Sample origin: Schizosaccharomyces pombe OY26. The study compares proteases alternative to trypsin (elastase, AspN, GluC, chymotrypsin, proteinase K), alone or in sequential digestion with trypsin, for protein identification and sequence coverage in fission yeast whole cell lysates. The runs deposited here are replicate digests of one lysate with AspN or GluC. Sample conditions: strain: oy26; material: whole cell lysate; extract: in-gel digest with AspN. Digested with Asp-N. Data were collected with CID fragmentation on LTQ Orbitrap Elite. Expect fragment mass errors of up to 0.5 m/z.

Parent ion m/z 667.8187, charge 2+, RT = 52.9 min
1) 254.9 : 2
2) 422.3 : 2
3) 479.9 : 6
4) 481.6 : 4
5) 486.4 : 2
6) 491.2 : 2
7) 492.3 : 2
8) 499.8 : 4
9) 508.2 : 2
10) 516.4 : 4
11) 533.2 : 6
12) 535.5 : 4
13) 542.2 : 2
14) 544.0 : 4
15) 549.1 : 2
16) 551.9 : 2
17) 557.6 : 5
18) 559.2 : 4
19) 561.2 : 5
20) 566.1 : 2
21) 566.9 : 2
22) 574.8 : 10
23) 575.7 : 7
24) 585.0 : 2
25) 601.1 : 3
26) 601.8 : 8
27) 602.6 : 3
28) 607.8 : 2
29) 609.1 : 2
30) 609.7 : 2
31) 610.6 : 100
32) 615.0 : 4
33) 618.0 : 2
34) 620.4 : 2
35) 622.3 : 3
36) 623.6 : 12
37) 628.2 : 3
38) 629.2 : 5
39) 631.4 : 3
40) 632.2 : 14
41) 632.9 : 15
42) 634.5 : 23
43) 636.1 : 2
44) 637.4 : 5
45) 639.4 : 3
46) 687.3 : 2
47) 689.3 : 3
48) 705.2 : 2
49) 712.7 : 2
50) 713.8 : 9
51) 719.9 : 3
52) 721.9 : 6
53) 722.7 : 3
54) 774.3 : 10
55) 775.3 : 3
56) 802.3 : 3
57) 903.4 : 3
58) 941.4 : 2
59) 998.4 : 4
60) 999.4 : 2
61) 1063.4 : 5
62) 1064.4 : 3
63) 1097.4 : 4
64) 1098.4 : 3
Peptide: DRC(+57.02)EQIRGVMA [0.99]
Modifications: carbamidomethylation on C3
Formula: C52H91N19O18S2
Theoretical neutral mass: 1333.6231 Da
Precursor error: -0.2 ppm
Intensity explained: 44%
Taxon: Schizosaccharomyces pombe
Observed mass: 1333.623 Da
What each peak is:
- b2-NH3+, 254.9
- b4-NH3+, 544.0
- b4+, 561.2
- y10++, 610.6
- b10++, 623.6
- b5+, 689.3
- y7+, 774.3
- y7+ isotope, 775.3
- b6+, 802.3
- y8+, 903.4
- b7-NH3+, 941.4
- b8-NH3+, 998.4
- b8-NH3+ isotope, 999.4
- y9+, 1063.4
- y9+ isotope, 1064.4
- b9-NH3+, 1097.4
- b9-NH3+ isotope, 1098.4